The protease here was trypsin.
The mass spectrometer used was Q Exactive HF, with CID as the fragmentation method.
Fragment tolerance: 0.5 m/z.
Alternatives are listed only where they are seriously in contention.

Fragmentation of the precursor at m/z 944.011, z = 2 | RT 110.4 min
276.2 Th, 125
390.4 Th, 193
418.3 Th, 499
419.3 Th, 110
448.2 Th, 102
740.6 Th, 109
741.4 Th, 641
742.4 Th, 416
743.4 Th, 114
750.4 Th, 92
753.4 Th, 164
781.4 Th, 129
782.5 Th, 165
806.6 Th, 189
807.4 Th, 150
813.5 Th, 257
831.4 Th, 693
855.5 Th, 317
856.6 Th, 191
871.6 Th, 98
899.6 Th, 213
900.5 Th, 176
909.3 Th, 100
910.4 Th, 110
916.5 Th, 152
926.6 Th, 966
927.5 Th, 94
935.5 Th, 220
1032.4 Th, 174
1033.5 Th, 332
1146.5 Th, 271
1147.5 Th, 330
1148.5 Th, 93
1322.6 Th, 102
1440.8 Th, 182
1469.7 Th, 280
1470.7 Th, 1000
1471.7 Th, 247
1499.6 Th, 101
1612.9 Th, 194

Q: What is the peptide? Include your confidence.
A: [TMTpro]-IPNLLPEGSVDGDTR
Certainty: 0.99

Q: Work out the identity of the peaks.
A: y2+ = 276.2 | a1+ = 390.4 | b1+ = 418.3 | b1+ isotope = 419.3 | y4+ = 448.2 | b5+ = 855.5 | b5+ isotope = 856.6 | y10+ = 1032.4 | y14+ = 1469.7

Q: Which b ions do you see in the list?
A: b1 and b5.

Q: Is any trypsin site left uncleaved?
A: There are none.

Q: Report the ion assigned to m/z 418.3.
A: At m/z 418.3: b1+, corresponding to the first residue (I), charge 1+.